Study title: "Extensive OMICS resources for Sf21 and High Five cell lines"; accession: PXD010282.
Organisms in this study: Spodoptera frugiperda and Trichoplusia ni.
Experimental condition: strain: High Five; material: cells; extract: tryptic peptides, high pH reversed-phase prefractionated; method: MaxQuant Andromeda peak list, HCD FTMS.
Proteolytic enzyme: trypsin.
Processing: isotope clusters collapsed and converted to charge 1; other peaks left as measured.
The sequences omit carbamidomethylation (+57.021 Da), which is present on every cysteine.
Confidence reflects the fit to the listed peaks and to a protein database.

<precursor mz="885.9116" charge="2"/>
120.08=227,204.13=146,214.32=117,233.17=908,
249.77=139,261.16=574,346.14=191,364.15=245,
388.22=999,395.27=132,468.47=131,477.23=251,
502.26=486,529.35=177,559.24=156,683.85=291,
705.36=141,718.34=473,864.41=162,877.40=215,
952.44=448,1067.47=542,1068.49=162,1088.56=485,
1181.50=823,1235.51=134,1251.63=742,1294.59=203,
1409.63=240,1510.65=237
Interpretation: IFTDLNDSFSENPSGK
Conf.: secure
Modified residues: none | Calculated monoisotopic mass: 1769.8108 Da | Error: -1.2 ppm | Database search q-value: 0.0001 | Source protein: Nuclear pore complex protein Nup88 (LOC113502744, A0A7E5WHL4) | Observed mass: 1769.809 Da | Residues the ladder does not order: I1-F2, S8-F9, S10-E11, P13-S14, G15-K16
Labelled peaks:
204.13	y2 +GK
388.22	y4 +PS
502.26	y5 +N
718.34	y7 +SE
952.44	y9 +SF
1067.47	y10 +D
1181.50	y11 +N
1294.59	y12 +L
1409.63	y13 +D
1510.65	y14 +T
261.16	b2 +IF
477.23	b4 +TD
233.17	a2
877.40	p-NH3 2+
346.14	int FTD-H2O
364.15	int FTD
120.08	F immonium